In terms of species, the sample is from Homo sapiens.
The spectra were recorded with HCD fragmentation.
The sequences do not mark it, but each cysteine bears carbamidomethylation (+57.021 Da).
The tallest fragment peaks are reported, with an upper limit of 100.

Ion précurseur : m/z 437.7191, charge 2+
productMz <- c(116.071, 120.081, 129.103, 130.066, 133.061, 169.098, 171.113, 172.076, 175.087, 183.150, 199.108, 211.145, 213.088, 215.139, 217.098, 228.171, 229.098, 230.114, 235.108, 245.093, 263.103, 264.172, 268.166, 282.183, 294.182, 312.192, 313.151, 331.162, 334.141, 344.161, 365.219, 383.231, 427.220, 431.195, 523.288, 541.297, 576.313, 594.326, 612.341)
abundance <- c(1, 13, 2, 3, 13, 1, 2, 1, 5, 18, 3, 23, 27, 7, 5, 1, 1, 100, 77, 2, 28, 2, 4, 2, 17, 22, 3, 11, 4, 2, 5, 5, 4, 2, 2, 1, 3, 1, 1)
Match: DFAPLTPN - very strong
Molecular formula: C40H59N9O13; Calculated monoisotopic mass: 873.4232 Da; Cleavages seen: 6 of 7; Source protein: Protein VAC14 homolog (VAC14, Q08AM6); Protein's organism: Homo sapiens; Order not shown by the fragments: D1-F2
Fragment annotation:
* 120.081 = imm F
* 133.061 = y1
* 169.098 = internal AP
* 171.113 = internal TP-CO
* 183.150 = internal PL-CO
* 199.108 = internal TP
* 211.145 = internal PL
* 213.088 = y2-NH3
* 215.139 = internal LT
* 230.114 = y2
* 235.108 = a2
* 245.093 = b2-H2O
* 263.103 = b2
* 282.183 = internal APL
* 294.182 = internal PLT-H2O
* 312.192 = internal PLT
* 313.151 = y3-H2O
* 331.162 = y3
* 334.141 = b3
* 383.231 = internal APLT
* 427.220 = y4-NH3
* 431.195 = b4
* 523.288 = y5-H2O
* 541.297 = y5
* 594.326 = y6-H2O
* 612.341 = y6